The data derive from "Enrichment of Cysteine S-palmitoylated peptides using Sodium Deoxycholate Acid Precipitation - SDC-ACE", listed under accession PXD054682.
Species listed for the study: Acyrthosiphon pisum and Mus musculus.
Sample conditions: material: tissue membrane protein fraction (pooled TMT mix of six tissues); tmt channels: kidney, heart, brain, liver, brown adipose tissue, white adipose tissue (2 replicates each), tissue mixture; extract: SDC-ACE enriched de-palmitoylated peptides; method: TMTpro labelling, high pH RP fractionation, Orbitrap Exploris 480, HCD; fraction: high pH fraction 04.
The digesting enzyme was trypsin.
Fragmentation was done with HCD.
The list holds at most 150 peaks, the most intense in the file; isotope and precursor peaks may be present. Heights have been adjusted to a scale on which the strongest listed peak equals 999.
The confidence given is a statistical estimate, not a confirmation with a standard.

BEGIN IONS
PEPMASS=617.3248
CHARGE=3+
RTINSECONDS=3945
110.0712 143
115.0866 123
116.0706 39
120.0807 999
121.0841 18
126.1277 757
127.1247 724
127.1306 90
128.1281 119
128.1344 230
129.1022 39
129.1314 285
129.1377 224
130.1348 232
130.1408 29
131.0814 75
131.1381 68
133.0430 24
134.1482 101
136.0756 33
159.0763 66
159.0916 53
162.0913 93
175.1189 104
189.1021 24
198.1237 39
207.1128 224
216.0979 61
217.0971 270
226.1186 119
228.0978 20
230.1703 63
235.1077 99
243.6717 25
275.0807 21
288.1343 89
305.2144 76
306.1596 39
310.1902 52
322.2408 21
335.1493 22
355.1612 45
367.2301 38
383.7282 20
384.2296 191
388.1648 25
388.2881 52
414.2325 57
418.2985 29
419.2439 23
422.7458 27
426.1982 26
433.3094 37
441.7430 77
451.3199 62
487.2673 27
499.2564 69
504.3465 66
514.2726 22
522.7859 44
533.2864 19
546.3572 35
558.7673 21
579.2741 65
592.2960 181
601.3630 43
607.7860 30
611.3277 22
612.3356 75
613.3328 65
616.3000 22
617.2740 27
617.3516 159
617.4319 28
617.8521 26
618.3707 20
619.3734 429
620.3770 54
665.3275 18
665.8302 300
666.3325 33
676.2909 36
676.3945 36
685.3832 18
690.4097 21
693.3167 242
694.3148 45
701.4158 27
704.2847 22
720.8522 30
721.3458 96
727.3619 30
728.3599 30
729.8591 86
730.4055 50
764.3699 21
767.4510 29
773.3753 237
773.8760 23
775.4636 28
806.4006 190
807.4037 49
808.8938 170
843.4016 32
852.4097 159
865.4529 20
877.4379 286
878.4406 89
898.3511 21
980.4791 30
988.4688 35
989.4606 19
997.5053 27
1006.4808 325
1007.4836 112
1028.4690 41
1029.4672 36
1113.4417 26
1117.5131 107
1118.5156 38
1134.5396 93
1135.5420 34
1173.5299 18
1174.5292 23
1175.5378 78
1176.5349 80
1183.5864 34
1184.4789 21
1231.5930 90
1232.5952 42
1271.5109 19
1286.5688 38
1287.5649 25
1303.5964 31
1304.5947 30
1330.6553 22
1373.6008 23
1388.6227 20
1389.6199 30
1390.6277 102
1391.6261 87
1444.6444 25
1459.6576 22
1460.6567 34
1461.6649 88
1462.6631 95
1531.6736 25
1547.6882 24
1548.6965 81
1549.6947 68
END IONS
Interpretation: K(tmtpro)ADPQEAINC(cam)LMR [probable]; else (tmtpro)-KADPQEAINC(cam)LMR [unlikely]
PTMs: a TMTpro tag on K1 and carbamidomethylation on C10
Formula: C71[13C]7H133N21[15N]2O24S2
Error: +0.8 ppm
Taxon: Mus musculus
Observed mass: 1848.953 Da
Assigned peaks (top candidate): 126.1277 -> reporter ion | 127.1247 -> reporter ion | 127.1306 -> reporter ion | 128.1281 -> reporter ion | 128.1344 -> reporter ion | 129.1314 -> reporter ion | 129.1377 -> reporter ion | 130.1348 -> reporter ion | 130.1408 -> reporter ion | 131.1381 -> reporter ion | 133.0430 -> Imm-C(cam) | 134.1482 -> reporter ion | 175.1189 -> y1 | 243.6717 -> b2-H2O^2 | 305.2144 -> cleaved tag | 306.1596 -> y2 | 310.1902 -> b3^2 | 355.1612 -> PQE internal | 388.1648 -> INC(cam) internal | 414.2325 -> b5-NH3^2 | 419.2439 -> y3 | 422.7458 -> b5^2 | 426.1982 -> PQEA internal | 487.2673 -> b6^2 | 504.3465 -> b2 | 514.2726 -> b7-NH3^2 | 522.7859 -> b7^2 | 558.7673 -> y9-H2O^2 | 579.2741 -> y4 | 601.3630 -> b3-H2O | 607.7860 -> y10-NH3^2 | 619.3734 -> b3 | 620.3770 -> b3+i | 676.2909 -> y5-NH3 | 693.3167 -> y5 | 694.3148 -> y5+i | 806.4006 -> y6 | 807.4037 -> y6+i | 877.4379 -> y7 | 878.4406 -> y7+i | 988.4688 -> y8-H2O | 1006.4808 -> y8 | 1007.4836 -> y8+i | 1117.5131 -> y9-NH3 | 1118.5156 -> y9-NH3+i | 1134.5396 -> y9 | 1135.5420 -> y9+i | 1231.5930 -> y10 | 1232.5952 -> y10+i